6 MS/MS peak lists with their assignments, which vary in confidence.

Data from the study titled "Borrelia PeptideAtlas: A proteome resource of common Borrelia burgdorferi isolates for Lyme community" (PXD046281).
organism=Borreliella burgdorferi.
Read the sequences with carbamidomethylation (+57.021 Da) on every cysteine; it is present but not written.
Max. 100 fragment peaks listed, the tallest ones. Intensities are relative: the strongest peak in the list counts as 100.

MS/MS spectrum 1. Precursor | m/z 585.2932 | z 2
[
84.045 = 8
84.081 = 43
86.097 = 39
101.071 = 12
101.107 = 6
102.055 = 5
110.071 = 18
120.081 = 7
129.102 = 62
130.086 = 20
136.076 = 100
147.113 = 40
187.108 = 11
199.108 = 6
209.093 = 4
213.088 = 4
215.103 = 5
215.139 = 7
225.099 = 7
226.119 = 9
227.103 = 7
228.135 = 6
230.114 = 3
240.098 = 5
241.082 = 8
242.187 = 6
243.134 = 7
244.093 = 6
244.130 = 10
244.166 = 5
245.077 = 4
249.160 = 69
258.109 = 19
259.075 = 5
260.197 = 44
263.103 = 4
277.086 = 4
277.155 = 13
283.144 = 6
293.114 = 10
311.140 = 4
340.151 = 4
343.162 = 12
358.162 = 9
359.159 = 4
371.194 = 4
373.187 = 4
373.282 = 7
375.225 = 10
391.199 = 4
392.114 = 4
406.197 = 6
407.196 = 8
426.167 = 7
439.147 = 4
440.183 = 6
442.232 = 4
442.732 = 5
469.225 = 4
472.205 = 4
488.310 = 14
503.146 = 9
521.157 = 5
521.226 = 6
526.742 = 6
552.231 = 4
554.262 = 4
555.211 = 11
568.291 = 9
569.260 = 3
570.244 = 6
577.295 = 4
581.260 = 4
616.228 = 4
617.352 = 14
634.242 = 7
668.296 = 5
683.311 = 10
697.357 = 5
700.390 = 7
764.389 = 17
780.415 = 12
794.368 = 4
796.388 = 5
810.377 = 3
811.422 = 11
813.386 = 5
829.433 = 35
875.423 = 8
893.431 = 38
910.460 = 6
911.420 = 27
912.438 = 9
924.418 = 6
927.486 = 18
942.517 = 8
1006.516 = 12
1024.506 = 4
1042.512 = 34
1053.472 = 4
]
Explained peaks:
84.045	immonium E-H2O
84.081	immonium K-NH3
86.097	immonium L/I
101.107	immonium K
102.055	immonium E
129.102	y(1)-H2O
130.086	y(1)-NH3
136.076	immonium Y
147.113	y(1)
242.187	y(2)-H2O
249.160	a(2)
260.197	y(2)
277.155	b(2)
340.151	internal EDL-H2O
358.162	internal EDL
359.159	internal EDL 13C
373.282	y(3)
392.114	internal M[Oxidation]ED
406.197	b(3)
488.310	y(4)
521.157	internal EM[Oxidation]ED
617.352	y(5)
700.390	y(6)-CH4SO
764.389	y(6)
829.433	y(7)-CH4SO
875.423	y(7)-H2O
893.431	y(7)
942.517	y(8)-CH4SO
1006.516	y(8)
Matches:
1. YLEM[Oxidation]EDLIK | firm

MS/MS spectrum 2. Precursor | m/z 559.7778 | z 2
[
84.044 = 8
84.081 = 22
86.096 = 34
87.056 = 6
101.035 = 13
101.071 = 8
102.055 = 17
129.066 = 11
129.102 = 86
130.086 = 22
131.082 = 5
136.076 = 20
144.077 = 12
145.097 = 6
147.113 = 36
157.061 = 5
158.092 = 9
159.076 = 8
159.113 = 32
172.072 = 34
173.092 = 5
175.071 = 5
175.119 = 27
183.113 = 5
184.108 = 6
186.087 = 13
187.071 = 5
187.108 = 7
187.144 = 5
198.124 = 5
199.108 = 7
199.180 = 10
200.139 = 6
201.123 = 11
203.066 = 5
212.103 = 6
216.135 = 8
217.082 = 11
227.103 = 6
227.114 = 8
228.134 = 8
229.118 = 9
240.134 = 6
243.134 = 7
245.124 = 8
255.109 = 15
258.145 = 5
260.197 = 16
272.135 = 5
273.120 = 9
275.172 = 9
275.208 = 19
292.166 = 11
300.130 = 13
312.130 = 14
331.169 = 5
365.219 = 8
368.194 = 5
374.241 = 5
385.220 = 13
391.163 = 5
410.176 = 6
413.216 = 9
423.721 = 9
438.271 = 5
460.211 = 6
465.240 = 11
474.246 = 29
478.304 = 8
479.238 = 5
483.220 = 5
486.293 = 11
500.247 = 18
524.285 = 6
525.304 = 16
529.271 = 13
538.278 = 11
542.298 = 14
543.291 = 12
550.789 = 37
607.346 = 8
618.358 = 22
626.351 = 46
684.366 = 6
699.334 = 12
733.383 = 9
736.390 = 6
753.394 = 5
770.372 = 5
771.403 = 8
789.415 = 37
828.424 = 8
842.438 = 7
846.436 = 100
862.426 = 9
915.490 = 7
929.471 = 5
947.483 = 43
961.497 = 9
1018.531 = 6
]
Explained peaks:
84.081	immonium K-NH3
129.102	y(1)-H2O
130.086	y(1)-NH3
136.076	immonium Y
147.113	y(1)
275.208	y(2)
423.721	y(7) 2+
438.271	y(3)
465.240	y(8)-H2O 2+
474.246	y(8) 2+
525.304	y(4)
626.351	y(5)
771.403	y(6)-H2O
789.415	y(6)
828.424	y(7)-H2O
846.436	y(7)
929.471	y(8)-H2O
947.483	y(8)
1018.531	y(9)
Matches:
1. [Acetyl]-GATGYTSYKK isolated at M+1 | good

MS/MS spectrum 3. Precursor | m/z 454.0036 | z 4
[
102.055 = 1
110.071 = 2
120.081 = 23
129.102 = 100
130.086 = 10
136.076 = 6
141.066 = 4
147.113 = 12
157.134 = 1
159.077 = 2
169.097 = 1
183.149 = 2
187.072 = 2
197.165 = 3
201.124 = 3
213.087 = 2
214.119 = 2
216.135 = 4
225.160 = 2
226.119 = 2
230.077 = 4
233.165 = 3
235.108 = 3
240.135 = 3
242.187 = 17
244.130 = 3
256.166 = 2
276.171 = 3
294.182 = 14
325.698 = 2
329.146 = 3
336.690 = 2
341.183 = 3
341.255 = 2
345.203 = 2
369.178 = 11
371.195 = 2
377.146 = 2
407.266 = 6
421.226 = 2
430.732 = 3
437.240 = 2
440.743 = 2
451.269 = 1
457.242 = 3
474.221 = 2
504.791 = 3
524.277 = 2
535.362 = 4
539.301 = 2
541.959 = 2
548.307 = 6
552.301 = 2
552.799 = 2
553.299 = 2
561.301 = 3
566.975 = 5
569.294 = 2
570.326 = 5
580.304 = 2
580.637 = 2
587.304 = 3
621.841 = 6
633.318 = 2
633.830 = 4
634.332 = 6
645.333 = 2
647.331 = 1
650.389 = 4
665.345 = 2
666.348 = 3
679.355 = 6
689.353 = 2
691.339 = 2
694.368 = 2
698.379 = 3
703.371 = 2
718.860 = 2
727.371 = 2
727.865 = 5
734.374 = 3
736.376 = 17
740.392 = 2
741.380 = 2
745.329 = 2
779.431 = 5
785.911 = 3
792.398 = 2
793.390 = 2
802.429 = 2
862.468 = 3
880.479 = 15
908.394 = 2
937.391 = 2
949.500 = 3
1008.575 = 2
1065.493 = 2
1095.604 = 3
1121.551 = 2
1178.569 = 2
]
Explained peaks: nothing assigned
Matches: unidentified

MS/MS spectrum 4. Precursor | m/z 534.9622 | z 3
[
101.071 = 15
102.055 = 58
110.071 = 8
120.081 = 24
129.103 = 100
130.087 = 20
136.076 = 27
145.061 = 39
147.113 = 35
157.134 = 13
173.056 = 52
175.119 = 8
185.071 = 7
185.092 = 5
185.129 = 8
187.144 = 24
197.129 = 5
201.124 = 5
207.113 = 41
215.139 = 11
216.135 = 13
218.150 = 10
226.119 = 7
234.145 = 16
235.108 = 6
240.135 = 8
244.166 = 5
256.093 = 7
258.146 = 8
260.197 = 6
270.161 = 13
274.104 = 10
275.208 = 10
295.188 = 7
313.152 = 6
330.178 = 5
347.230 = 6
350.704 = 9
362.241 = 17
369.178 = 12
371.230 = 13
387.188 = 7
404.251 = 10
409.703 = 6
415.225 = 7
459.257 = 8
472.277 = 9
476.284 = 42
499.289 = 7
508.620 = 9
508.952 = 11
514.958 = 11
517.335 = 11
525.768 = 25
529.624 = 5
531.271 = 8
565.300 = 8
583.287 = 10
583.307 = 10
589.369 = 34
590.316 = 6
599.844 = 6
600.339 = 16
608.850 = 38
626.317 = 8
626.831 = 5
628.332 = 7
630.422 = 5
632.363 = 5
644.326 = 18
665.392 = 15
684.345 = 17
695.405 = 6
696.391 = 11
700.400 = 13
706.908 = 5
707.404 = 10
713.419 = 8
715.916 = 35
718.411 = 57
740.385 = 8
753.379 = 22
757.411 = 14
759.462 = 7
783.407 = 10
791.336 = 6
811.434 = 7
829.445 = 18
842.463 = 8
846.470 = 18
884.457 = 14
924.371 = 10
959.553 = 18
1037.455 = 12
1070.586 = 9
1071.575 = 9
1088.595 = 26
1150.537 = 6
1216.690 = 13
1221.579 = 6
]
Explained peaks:
101.071	immonium Q
102.055	immonium E
129.103	y(1)-H2O
130.087	y(1)-NH3
147.113	y(1)
275.208	y(2)
295.188	y(5) 2+
330.178	internal NSK
350.704	y(6)-H2O 2+
362.241	y(3)
371.230	internal IKE
415.225	y(7)-NH3 2+
459.257	y(4)-NH3
472.277	internal TIKE
476.284	y(4)
499.289	internal KELQ
589.369	y(5)
599.844	y(10)-H2O 2+
600.339	y(10)-NH3 2+
608.850	y(10) 2+
665.392	y(11) 2+
700.400	y(6)-H2O
706.908	y(12)-H2O 2+
707.404	y(12)-NH3 2+
715.916	y(12) 2+
718.411	y(6)
829.445	y(7)-NH3
846.470	y(7)
959.553	y(8)
1070.586	y(9)-H2O
1071.575	y(9)-NH3
1088.595	y(9)
1216.690	y(10)
Matches:
1. [Acetyl]-ETIKELQELNSKK isolated at M+1 | firm

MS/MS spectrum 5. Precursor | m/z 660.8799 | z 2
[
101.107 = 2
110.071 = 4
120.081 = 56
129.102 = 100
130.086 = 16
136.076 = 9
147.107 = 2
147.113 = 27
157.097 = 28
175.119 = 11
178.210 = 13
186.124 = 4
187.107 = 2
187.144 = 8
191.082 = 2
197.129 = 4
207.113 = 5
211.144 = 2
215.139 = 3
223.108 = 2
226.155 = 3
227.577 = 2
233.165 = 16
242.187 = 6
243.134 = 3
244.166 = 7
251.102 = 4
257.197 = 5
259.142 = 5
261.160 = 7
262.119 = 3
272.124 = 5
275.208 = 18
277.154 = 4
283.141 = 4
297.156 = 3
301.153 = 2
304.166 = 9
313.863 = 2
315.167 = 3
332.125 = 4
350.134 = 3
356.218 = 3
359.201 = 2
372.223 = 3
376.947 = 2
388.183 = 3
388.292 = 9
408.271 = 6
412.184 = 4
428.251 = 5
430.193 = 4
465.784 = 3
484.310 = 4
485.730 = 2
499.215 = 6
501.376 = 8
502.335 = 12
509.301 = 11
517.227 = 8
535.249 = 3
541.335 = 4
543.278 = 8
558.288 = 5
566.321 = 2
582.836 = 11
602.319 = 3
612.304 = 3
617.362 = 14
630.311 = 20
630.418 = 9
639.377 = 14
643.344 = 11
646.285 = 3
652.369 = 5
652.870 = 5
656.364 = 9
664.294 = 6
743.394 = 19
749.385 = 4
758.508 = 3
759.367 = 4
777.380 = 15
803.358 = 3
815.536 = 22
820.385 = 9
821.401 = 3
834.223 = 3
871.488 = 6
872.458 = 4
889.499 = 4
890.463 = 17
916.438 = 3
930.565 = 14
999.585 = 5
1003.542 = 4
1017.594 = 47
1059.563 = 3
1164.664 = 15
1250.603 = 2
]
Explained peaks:
101.107	immonium K
120.081	immonium F
129.102	y(1)-H2O
130.086	y(1)-NH3
147.113	y(1)
257.197	y(2)-H2O
275.208	y(2)
297.156	internal GKE-H2O
301.153	internal DGK
315.167	internal GKE
332.125	internal FSD-H2O
350.134	internal FSD
356.218	internal EII
388.183	internal SDGK
388.292	y(3)
408.271	y(7) 2+
428.251	internal GKEI
430.193	internal DGKE
465.784	y(8) 2+
484.310	internal KEII
501.376	y(4)
509.301	y(9) 2+
582.836	y(10) 2+
630.418	y(5)
758.508	y(6)
815.536	y(7)
930.565	y(8)
999.585	y(9)-H2O
1017.594	y(9)
1164.664	y(10)
Matches:
1. [Acetyl]-LFSDGKEIIKK isolated at M+1 | firm

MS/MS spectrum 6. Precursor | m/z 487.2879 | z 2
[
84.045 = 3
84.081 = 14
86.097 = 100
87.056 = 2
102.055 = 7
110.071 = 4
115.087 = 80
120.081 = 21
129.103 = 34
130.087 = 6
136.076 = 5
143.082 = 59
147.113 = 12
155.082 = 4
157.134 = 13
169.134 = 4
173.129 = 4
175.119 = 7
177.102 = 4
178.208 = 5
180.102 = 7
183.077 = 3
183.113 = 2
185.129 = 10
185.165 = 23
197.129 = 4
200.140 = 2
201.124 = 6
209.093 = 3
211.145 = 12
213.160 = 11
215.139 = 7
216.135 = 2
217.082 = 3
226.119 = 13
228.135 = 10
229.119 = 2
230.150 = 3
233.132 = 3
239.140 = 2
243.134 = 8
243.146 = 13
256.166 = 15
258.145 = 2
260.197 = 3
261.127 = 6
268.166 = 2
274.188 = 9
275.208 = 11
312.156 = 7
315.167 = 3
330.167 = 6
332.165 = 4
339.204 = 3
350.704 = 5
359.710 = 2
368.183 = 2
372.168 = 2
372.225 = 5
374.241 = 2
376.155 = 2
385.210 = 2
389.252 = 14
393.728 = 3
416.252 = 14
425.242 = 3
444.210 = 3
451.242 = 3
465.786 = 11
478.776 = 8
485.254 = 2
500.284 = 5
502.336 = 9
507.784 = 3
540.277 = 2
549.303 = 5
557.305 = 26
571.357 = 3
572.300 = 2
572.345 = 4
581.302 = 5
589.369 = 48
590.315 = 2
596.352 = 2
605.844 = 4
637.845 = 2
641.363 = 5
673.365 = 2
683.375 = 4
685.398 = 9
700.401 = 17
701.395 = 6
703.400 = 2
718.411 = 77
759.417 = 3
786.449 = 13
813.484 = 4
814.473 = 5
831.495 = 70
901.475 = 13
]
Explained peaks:
84.045	immonium E-H2O
84.081	immonium K-NH3
86.097	immonium L/I
87.056	immonium N
102.055	immonium E
129.103	y(1)-H2O
130.087	y(1)-NH3
147.113	y(1)
275.208	y(2)
312.156	internal LES-H2O
315.167	internal SLN
330.167	internal LES
350.704	y(6)-H2O 2+
359.710	y(6) 2+
372.225	y(3)-NH3
389.252	y(3)
416.252	y(7) 2+
444.210	internal ESLN
502.336	y(4)
571.357	y(5)-H2O
572.345	y(5)-NH3
589.369	y(5)
700.401	y(6)-H2O
701.395	y(6)-H2O 13C
718.411	y(6)
813.484	y(7)-H2O
814.473	y(7)-NH3
831.495	y(7)
Matches:
1. [Acetyl]-VLESLNKK isolated at M+1 | good